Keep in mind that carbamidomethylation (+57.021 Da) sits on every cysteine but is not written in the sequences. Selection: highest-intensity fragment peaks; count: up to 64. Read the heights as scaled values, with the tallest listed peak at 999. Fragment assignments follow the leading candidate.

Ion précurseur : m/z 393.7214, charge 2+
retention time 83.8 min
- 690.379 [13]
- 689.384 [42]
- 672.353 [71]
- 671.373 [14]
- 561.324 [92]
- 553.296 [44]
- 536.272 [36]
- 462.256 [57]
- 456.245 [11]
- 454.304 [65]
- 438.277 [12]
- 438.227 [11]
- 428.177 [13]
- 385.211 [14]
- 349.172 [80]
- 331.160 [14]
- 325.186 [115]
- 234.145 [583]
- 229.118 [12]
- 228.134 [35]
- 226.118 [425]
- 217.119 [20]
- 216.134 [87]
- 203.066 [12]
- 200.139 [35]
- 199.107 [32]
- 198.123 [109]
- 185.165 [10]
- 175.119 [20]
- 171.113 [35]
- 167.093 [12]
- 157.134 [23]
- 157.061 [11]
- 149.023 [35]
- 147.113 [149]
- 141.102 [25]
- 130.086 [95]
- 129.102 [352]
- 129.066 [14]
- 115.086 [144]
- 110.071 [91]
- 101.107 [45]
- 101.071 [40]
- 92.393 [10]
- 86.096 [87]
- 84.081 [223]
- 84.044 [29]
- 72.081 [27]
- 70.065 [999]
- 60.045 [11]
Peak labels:
y1	147.113
y2	234.145
y3	349.172
y4	462.256
y5	561.324
y6	689.384
b2	226.118
b3	325.186
b5	553.296
y1-18	129.102
y1-17	130.086
y2-18	216.134
y2-17	217.119
y3-18	331.160
y6-18	671.373
y6-17	672.353
b5-17	536.272
a2	198.123
prec-17(2+)	385.211
int. QV-28	200.139
int. DS	203.066
int. QV	228.134
int. LD	229.118
int. QVLD	456.245
imm S	60.045
imm P	70.065
imm V	72.081
imm Q-17	84.044
imm K-17	84.081
imm L/I	86.096
imm Q	101.071
imm K	101.107
Matches:
- PQVLDSK (firm, 99%)
Calculated monoisotopic mass: 785.4283 Da
Bonds covered: 6 of 6
Protein match: Elongation factor Ts (tsf, A0A438ZK45)
Residues: 197-203
Precursor neutral mass: 785.428 Da
Order taken from the database: none

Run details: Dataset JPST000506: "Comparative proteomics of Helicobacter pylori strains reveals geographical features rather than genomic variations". Conditions of this sample: organism: Helicobacter pylori. The protein sample was treated with trypsin for digestion.